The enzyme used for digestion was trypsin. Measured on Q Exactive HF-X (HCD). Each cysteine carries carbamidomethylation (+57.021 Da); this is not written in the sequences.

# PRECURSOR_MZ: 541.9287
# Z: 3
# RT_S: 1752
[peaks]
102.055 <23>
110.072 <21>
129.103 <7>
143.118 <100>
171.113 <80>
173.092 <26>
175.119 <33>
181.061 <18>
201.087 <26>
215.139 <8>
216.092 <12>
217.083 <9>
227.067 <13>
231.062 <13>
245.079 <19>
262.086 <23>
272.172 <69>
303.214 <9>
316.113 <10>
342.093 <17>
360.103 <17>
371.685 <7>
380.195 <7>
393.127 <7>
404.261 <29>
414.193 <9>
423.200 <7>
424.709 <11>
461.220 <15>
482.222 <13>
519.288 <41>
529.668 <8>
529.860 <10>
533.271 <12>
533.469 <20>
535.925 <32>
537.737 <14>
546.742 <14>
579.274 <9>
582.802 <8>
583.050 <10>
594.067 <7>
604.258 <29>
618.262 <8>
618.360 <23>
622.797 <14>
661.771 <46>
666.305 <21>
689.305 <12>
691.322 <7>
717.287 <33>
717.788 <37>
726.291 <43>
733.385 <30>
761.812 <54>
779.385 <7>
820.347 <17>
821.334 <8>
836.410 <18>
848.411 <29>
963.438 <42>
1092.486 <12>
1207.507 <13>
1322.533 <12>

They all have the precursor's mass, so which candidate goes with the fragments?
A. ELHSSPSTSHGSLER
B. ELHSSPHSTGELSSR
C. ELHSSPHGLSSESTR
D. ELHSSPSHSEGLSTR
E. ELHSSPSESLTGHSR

ELHSSPHGLSSESTR (C). Ion types: b and y; matched: 5 for A, 6 for B, 9 for C, 5 for D and 5 for E.

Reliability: very strong
Fragment assignments: 175.119 -> y(1) +R, 579.274 -> y(5), 666.305 -> y(6) +S, 779.385 -> y(7) +L, 836.410 -> y(8) +G, 622.797 -> y(12) 2+, 691.322 -> y(13) 2+ +H, 461.220 -> y(13) 3+, 380.195 -> b(3) +ELH, 423.200 -> b(8) 2+, 414.193 -> b(8)-H2O 2+, 102.055 -> a(1), 215.139 -> a(2), 535.925 -> parent-H2O 3+, 110.072 -> immonium H
Probable second peptide in the scan: NM[+15.9949]MAACDPR/2 at m/z 541.21, with 262.086 -> b(2), 272.172 -> y(2), 393.127 -> b(3), 618.262 -> y(5), 689.305 -> y(6), 820.347 -> y(7)